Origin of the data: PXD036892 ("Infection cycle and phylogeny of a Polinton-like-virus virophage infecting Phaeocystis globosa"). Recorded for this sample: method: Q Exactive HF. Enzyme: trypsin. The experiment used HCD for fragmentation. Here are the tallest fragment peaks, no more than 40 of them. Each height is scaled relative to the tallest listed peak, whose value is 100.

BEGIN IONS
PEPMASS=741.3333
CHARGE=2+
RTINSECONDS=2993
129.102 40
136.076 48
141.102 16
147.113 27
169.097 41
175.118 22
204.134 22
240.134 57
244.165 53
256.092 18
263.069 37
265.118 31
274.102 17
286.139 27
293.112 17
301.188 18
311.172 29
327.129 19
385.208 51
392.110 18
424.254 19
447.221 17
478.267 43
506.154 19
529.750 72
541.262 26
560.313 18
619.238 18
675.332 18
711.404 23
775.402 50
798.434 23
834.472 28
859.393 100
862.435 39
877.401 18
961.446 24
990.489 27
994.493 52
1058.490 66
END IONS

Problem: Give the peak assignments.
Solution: y1-H2O at 129.102, y1 at 147.113, y2 at 204.134, b3-H2O at 256.092, b3 at 274.102, b4-H2O at 327.129, y4 at 447.221, b6-CH4SO at 541.262, y5 at 560.313, y6 at 675.332, y7-H2O at 859.393, y7 at 877.401, y8 at 990.489

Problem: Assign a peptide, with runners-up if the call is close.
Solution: DGTAM[Oxidation]LW[Oxidation]DLNEGK (90%)